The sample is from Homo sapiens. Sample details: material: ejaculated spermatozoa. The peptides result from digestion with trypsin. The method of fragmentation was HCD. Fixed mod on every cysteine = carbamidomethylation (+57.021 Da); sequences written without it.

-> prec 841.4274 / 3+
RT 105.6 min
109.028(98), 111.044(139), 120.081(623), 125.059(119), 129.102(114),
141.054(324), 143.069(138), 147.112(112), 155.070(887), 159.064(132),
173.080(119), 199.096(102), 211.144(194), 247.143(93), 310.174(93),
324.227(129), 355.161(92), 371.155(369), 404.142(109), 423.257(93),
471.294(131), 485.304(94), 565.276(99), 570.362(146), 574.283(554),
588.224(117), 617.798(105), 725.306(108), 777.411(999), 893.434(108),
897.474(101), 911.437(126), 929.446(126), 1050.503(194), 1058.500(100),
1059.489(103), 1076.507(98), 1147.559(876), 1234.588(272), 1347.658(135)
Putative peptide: DSNSTTPLIFVLSPGTDPAADLYK
How sure: 90%
Calculated monoisotopic mass: 2521.2588 Da; Protein: Dynein axonemal heavy chain 1 (DNAH1, Q9P2D7); Location: 3666-3689; Species: Homo sapiens; Neutral mass: 2521.260 Da; Order not shown by the fragments: D1-S4, T5-I9, G15-D17, P18-D21
Labelled peaks:
109.028(98) [?], 111.044(139) [?], 120.081(623) [F immonium], 125.059(119) [?], 129.102(114) [y1-18],
141.054(324) [?], 143.069(138) [?], 147.112(112) [y1], 155.070(887) [?], 159.064(132) [?],
173.080(119) [?], 199.096(102) [?], 211.144(194) [internal PL], 247.143(93) [internal FV], 310.174(93) [y2],
324.227(129) [internal PLI], 355.161(92) [internal DPAA], 371.155(369) [internal PGTD], 404.142(109) [b4], 423.257(93) [y3],
471.294(131) [internal PLIF], 485.304(94) [?], 565.276(99) [y11-18(2+)], 570.362(146) [internal PLIFV], 574.283(554) [y11(2+)],
588.224(117) [b6-18], 617.798(105) [y12(2+)], 725.306(108) [?], 777.411(999) [y7], 893.434(108) [?],
897.474(101) [?], 911.437(126) [b9-18], 929.446(126) [b9], 1050.503(194) [y10], 1058.500(100) [b10-18],
1059.489(103) [b10-17], 1076.507(98) [b10], 1147.559(876) [y11], 1234.588(272) [y12], 1347.658(135) [y13]